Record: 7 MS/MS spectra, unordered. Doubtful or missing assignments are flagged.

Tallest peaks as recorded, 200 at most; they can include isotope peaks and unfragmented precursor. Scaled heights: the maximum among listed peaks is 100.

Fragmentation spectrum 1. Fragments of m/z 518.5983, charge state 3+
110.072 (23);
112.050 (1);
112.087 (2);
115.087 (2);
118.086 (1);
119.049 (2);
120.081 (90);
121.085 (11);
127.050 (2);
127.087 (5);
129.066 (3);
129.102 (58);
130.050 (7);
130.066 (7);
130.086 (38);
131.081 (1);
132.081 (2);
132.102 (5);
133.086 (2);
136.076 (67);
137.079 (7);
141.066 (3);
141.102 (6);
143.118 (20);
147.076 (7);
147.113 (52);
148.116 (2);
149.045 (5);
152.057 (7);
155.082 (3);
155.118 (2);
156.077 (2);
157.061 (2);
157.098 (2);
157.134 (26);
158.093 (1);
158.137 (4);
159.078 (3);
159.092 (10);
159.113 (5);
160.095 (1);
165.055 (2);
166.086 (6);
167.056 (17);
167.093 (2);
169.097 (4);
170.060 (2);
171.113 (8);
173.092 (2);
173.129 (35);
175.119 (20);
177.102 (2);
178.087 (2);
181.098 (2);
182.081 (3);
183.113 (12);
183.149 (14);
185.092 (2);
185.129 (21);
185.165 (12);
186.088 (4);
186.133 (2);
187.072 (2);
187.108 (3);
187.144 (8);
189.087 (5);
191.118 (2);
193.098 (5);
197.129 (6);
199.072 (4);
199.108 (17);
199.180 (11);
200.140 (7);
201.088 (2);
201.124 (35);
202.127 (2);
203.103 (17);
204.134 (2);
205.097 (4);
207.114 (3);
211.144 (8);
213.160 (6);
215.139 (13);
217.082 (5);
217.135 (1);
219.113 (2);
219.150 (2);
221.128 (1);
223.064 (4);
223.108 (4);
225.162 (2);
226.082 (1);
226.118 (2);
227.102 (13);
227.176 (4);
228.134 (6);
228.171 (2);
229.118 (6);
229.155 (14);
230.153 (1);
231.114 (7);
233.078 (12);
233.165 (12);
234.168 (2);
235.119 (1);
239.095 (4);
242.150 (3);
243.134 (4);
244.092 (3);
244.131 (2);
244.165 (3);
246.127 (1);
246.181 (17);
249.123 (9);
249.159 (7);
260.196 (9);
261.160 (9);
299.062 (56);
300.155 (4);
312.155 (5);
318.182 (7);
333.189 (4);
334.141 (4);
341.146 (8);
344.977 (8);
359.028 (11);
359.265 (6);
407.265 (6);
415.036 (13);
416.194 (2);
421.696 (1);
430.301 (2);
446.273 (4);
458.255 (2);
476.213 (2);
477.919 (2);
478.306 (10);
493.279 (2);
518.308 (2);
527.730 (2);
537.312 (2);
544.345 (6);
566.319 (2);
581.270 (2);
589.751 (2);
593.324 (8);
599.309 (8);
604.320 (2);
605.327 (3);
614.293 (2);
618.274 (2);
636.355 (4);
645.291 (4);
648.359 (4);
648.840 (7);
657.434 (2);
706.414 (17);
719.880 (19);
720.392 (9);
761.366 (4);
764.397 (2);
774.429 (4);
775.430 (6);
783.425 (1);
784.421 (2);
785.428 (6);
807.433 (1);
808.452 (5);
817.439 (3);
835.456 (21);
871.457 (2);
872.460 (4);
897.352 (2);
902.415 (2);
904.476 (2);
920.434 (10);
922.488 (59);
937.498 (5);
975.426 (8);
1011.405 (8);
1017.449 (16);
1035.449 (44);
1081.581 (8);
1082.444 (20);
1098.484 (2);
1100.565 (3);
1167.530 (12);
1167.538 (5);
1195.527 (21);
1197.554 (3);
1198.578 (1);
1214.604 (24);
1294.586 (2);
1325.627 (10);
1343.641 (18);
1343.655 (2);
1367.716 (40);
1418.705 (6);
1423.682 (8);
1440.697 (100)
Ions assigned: 129.102 [y1-H2O+] | 130.086 [y1-NH3+] | 136.076 [immonium Y] | 137.079 [immonium Y iso1] | 147.113 [y1+] | 148.116 [y1+ iso1] | 183.149 [a2+] | 211.144 [b2+] | 228.171 [y2-H2O+] | 229.155 [y2-NH3+] | 246.181 [y2+] | 341.146 [PEN internal] | 359.265 [y3+] | 430.301 [y4+] | 544.345 [y5+] | 657.434 [y6+] | 808.452 [y7+] | 897.352 [b7+] | 937.498 [y8+] | 1100.565 [y9+] | 1167.530 [a10+] | 1195.527 [b10+] | 1214.604 [y10+] | 1325.627 [y11-H2O+] | 1343.641 [y11+] | 1423.682 [y12-NH3+] | 1440.697 [y12+]
Rank 1: LPENYEELNALVK, carrying a sodium ion in place of a proton (+21.982 Da) at an undetermined site, probability 90%

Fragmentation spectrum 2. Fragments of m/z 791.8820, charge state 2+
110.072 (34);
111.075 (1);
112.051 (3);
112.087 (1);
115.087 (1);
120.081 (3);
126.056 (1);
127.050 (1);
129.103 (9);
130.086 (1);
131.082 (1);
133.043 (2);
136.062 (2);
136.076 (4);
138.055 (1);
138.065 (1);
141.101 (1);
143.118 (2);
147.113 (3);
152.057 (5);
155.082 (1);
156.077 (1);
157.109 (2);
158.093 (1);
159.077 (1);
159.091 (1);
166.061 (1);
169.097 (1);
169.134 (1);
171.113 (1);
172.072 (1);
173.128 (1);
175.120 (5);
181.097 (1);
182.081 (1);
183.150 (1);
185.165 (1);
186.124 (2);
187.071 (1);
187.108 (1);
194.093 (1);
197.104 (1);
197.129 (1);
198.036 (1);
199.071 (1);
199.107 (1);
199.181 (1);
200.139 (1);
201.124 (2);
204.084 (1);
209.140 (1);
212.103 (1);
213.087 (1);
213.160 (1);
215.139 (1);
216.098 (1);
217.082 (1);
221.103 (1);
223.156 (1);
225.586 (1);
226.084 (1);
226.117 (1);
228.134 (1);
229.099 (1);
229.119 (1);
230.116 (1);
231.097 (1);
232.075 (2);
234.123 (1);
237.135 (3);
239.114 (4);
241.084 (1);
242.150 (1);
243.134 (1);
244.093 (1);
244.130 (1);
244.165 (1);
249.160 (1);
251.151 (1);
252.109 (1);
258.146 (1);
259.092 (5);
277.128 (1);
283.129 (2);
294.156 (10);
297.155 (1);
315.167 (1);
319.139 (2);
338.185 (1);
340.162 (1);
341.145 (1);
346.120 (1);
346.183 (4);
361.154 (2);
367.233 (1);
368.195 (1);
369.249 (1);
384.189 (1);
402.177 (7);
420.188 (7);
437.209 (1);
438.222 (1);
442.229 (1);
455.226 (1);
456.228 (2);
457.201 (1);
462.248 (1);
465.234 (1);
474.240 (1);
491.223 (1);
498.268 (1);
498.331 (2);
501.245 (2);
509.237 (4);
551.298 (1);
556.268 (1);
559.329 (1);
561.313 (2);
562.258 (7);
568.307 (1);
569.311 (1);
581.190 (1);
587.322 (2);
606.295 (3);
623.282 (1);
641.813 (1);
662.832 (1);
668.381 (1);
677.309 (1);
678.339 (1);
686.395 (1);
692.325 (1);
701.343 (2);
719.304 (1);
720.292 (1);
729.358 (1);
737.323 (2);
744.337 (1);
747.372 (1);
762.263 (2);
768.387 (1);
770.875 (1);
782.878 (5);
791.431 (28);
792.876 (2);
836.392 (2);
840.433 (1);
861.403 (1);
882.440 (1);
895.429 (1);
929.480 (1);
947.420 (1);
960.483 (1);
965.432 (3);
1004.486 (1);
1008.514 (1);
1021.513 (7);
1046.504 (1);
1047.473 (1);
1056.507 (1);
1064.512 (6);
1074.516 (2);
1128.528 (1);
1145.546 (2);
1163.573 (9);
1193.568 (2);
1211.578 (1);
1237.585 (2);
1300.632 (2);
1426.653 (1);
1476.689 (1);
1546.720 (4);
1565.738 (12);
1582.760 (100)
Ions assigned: 110.072 [immonium H] | 111.075 [immonium H iso1] | 136.076 [immonium Y] | 182.081 [y1+] | 231.097 [a2+] | 241.084 [b2-H2O+] | 259.092 [b2+] | 283.129 [y2+] | 338.185 [VHT internal] | 402.177 [y3-H2O+] | 420.188 [y3+] | 442.229 [NVEV internal] | 491.223 [b4-H2O+] | 501.245 [y4-H2O+] | 509.237 [b4+] | 606.295 [y10++] | 623.282 [b5+] | 641.813 [b11-H2O++] | 662.832 [y11++] | 701.343 [b12++] | 719.304 [b6-H2O+] | 720.292 [b6-NH3+] | 729.358 [y6-H2O+] | 737.323 [b6+] | 747.372 [y6+] | 782.878 [precursor-H2O++] | 836.392 [b7+] | 947.420 [b8-H2O+] | 960.483 [y8+] | 965.432 [b8+] | 1046.504 [b9-H2O+] | 1047.473 [b9-NH3+] | 1056.507 [y9-H2O+] | 1064.512 [b9+] | 1074.516 [y9+] | 1145.546 [b10-H2O+] | 1163.573 [b10+] | 1193.568 [y10-H2O+] | 1211.578 [y10+] | 1300.632 [b11+] | 1582.760 [precursor+]
Rank 1: EEIHNNVEVVHTY, probability 99%

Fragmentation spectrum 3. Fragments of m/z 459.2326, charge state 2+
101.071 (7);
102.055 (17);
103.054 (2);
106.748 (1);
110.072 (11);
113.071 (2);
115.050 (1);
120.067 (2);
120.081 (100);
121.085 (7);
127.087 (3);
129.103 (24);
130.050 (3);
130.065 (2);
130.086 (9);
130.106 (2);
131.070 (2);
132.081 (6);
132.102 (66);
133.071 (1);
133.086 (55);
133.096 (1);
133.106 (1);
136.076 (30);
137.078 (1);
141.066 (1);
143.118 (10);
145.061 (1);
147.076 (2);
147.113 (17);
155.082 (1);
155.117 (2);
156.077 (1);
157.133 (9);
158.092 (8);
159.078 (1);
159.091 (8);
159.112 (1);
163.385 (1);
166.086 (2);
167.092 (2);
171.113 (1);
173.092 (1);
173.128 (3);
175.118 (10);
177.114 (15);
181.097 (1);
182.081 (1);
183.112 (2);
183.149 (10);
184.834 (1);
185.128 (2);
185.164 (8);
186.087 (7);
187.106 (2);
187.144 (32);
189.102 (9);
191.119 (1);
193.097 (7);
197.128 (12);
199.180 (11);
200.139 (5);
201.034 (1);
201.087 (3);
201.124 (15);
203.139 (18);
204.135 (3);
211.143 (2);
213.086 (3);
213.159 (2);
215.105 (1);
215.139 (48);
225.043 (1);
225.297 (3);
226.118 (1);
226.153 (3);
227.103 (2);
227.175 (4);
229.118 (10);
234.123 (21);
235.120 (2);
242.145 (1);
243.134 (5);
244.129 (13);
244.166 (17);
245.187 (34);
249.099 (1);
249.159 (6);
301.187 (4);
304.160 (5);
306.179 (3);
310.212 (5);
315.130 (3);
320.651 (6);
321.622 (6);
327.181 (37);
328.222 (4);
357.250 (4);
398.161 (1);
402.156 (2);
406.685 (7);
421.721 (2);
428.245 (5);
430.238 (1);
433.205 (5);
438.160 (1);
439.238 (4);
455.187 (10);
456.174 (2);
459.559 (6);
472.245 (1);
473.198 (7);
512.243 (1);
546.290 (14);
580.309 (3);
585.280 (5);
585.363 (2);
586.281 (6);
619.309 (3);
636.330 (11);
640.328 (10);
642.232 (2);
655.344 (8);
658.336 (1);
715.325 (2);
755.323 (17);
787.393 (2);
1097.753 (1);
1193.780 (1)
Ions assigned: 102.055 [immonium E] | 132.102 [y1+] | 158.092 [a2+] | 185.128 [y2-H2O+] | 186.087 [b2+] | 203.139 [y2+] | 315.130 [b3+] | 402.156 [b4+] | 455.187 [b5-H2O+] | 456.174 [b5-NH3+] | 473.198 [b5+] | 586.281 [b6+] | 715.325 [b7+]
Rank 1: NAESAIEAL, probability 90%

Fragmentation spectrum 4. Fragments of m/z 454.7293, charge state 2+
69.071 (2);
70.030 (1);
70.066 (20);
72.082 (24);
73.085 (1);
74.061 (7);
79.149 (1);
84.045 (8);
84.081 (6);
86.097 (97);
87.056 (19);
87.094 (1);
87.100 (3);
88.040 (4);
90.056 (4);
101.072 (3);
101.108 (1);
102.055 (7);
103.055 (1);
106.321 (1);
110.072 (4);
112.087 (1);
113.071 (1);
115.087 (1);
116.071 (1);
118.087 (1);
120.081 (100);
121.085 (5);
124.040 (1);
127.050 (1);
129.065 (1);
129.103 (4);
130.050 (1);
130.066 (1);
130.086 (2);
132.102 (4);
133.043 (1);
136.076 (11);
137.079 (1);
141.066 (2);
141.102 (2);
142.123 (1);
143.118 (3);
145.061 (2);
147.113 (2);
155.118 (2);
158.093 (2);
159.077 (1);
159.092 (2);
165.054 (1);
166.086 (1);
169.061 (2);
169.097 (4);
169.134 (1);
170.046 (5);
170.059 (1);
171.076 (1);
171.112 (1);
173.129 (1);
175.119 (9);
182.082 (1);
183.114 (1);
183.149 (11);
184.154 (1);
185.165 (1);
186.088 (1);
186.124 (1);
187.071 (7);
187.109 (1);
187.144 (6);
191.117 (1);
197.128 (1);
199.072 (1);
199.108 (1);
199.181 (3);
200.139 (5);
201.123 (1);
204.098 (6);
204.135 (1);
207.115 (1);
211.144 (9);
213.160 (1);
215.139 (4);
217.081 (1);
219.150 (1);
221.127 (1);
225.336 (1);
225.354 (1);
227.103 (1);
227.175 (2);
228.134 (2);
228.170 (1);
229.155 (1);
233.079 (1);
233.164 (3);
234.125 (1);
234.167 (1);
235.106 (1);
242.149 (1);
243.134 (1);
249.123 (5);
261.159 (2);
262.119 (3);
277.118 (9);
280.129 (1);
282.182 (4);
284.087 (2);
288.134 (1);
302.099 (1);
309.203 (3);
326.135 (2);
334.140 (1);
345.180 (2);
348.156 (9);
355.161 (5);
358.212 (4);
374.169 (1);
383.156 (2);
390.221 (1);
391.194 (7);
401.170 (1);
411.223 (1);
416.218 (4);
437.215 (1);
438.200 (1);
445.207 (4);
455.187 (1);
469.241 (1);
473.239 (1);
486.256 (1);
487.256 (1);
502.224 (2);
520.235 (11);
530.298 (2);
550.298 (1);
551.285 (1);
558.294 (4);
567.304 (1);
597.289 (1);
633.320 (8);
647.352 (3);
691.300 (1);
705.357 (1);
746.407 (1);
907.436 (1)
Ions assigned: 70.066 [immonium P] | 84.045 [immonium E-H2O] | 86.097 [immonium L/I] | 87.056 [immonium N] | 87.100 [immonium L/I iso1] | 90.056 [y1+] | 102.055 [immonium E] | 120.081 [immonium F] | 121.085 [immonium F iso1] | 141.102 [AP-CO internal] | 169.097 [AP internal] | 183.149 [PL-CO internal] | 184.154 [PL-CO internal iso1] | 186.088 [y2-H2O+] | 187.071 [y2-NH3+] | 204.098 [y2+] | 211.144 [PL internal] | 233.164 [LF-CO internal] | 234.125 [FN-CO internal] | 234.167 [LF-CO internal iso1] | 249.123 [a2+] | 261.159 [LF internal] | 262.119 [FN internal] | 277.118 [b2+] | 282.182 [APL internal] | 334.140 [y3-NH3+] | 348.156 [b3+] | 358.212 [PLF internal] | 411.223 [EAPL internal] | 445.207 [b4+] | 530.298 [a5+] | 558.294 [b5+] | 705.357 [b6+]
Rank 1: FEAPLFNA, probability 75%

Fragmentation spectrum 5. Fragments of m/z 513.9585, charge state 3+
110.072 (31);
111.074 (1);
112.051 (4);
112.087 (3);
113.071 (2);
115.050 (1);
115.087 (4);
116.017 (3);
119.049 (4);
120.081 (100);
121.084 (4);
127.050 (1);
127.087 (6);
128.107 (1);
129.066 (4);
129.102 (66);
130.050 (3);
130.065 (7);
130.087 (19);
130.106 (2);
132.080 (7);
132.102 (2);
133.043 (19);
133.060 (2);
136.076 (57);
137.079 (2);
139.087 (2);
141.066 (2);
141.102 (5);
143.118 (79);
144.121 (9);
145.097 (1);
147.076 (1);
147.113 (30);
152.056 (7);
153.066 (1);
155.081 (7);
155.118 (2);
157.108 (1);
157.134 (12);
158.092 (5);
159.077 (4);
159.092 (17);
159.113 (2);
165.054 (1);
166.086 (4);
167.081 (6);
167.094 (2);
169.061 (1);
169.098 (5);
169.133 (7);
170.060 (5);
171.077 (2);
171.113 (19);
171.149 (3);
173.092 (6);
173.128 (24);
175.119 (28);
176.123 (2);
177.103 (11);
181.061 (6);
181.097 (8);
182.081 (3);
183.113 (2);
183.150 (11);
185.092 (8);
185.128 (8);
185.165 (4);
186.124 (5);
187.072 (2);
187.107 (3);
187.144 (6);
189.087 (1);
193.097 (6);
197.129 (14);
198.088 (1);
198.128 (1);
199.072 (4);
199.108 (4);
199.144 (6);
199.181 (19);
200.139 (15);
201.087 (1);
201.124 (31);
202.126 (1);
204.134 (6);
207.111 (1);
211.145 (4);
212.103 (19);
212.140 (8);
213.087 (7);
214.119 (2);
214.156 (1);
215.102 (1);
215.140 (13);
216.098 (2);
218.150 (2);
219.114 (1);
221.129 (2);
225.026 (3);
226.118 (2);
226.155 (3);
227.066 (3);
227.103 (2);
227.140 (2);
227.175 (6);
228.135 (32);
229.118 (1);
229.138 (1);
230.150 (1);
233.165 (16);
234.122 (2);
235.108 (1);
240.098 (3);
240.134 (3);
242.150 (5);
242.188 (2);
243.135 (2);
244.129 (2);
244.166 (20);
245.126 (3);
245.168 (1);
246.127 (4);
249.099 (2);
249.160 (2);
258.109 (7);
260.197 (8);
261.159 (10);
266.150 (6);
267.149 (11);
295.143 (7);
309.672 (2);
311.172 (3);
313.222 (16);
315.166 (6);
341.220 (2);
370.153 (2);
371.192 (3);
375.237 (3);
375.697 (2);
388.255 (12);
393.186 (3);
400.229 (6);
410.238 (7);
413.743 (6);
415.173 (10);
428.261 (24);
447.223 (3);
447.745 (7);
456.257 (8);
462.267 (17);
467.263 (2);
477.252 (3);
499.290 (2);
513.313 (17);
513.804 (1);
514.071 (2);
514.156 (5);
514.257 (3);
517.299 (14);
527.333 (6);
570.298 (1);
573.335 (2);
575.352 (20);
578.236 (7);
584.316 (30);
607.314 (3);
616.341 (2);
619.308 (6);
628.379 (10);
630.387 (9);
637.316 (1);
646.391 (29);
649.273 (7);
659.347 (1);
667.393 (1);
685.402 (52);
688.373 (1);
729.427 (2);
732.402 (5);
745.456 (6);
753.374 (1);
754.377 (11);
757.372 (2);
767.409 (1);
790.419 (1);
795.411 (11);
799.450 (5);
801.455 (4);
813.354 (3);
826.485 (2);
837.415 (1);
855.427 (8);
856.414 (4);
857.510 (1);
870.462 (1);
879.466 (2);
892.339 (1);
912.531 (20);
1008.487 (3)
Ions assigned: 112.087 [immonium R-NH3] | 157.108 [y1-H2O+] | 158.092 [y1-NH3+] | 175.119 [y1+] | 176.123 [y1+ iso1] | 245.126 [y2-NH3+] | 375.237 [y3+] | 428.261 [a3+] | 447.745 [b7++] | 456.257 [b3+] | 462.267 [y4+] | 575.352 [y5+] | 584.316 [b4+] | 628.379 [y6-H2O+] | 646.391 [y6+] | 745.456 [y7+] | 795.411 [b6+]
Rank 1: (cam)-RLEQPNVAISLSR, probability 30%; or RLE(cam)QPNVAISLSR, probability 5%

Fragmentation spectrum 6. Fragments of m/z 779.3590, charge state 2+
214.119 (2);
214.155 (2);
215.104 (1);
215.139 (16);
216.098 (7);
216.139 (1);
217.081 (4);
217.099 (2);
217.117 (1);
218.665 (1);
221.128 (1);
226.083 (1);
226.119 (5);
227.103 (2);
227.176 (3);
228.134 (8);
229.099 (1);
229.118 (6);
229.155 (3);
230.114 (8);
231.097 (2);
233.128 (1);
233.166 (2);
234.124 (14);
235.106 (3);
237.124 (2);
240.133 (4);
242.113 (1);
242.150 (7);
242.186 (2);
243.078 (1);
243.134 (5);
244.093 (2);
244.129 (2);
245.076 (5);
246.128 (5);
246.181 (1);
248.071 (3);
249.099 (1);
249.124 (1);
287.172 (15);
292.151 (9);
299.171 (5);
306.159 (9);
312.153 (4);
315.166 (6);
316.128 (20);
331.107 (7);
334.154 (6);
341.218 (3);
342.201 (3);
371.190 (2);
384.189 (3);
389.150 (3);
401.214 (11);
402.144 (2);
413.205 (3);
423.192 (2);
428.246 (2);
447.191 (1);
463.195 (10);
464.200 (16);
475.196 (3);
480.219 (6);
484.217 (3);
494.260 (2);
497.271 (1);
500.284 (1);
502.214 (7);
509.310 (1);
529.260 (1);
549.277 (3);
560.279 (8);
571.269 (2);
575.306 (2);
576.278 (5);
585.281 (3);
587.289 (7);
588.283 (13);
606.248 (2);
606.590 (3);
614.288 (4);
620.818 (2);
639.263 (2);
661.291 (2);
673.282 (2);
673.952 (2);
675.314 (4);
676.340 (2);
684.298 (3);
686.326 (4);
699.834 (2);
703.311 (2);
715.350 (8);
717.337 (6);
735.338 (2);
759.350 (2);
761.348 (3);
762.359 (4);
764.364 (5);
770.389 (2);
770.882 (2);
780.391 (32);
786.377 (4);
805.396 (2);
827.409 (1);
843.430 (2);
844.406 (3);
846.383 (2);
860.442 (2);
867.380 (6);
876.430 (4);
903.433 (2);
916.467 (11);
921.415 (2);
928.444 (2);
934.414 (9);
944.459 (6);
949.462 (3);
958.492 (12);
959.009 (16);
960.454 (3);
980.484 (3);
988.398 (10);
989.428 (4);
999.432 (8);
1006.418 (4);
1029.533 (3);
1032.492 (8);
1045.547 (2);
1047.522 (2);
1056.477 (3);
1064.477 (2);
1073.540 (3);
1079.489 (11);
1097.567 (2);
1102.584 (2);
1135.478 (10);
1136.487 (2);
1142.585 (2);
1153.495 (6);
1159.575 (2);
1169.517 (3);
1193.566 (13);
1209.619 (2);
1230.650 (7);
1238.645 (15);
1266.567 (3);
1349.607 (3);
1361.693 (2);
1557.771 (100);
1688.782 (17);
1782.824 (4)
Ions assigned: 216.098 [b3+] | 217.099 [b3+ iso1] | 287.172 [a4+] | 292.151 [y3+] | 315.166 [b4+] | 475.196 [b5+] | 588.283 [b6+] | 675.314 [a7+] | 703.311 [b7+] | 988.398 [b10-H2O+] | 1006.418 [b10+] | 1135.478 [b11-H2O+] | 1136.487 [b11-H2O+ iso1] | 1153.495 [b11+] | 1266.567 [b12+] | 1349.607 [b13-H2O+]
Rank 1: ASGVC(cam)IDSESFLTTA, probability 90%

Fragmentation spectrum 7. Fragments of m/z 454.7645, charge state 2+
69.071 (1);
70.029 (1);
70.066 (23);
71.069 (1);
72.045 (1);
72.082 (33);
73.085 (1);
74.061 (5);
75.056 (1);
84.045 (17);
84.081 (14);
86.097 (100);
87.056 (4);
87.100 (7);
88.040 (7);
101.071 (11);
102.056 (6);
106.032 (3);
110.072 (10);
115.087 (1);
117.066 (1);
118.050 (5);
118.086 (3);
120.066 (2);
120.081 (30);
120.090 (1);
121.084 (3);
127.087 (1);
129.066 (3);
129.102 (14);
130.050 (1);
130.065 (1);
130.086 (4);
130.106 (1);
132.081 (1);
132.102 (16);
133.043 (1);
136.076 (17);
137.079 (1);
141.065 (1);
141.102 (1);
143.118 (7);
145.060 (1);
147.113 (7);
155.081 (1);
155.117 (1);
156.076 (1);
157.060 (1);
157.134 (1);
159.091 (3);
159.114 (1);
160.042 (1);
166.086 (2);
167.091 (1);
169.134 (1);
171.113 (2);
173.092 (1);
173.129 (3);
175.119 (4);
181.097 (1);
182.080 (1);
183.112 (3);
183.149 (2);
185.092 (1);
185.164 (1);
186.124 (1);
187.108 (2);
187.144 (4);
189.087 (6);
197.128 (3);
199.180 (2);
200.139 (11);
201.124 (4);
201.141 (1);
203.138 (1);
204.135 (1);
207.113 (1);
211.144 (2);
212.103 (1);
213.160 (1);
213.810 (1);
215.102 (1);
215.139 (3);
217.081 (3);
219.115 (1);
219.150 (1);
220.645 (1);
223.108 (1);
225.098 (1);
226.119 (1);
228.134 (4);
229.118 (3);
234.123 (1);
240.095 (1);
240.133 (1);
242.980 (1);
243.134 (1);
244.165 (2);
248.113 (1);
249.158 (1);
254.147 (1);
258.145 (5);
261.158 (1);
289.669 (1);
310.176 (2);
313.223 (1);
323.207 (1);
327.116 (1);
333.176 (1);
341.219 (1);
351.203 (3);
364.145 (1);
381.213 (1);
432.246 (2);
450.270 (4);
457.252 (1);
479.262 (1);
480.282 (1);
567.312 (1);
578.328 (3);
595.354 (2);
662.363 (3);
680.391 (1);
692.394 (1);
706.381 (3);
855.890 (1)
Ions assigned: 70.066 [immonium P] | 71.069 [immonium P iso1] | 72.082 [immonium V] | 73.085 [immonium V iso1] | 84.045 [immonium Q-NH3] | 86.097 [immonium L/I] | 87.100 [immonium L/I iso1] | 101.071 [immonium Q] | 127.087 [PG-CO internal] | 132.102 [y1+] | 155.081 [PG internal] | 169.134 [a2+] | 197.128 [b2+] | 200.139 [VQ-CO internal] | 201.141 [VQ-CO internal iso1] | 203.138 [y2+] | 228.134 [VQ internal] | 254.147 [b3+] | 323.207 [a4+] | 351.203 [b4+] | 450.270 [b5+] | 479.262 [PGPVQ internal] | 578.328 [b6+] | 706.381 [b7+]
Rank 1: VPGPVQQAL, probability 70%

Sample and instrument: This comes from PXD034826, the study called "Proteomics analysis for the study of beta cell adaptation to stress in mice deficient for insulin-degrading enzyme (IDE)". Organism: Mus musculus. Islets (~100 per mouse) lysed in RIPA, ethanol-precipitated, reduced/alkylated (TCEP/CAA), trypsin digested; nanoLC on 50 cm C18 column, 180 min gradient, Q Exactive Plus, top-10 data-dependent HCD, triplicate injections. Digestion protease: trypsin. Fragment m/z values are singly charged equivalents where a charge could be assigned, and as recorded otherwise.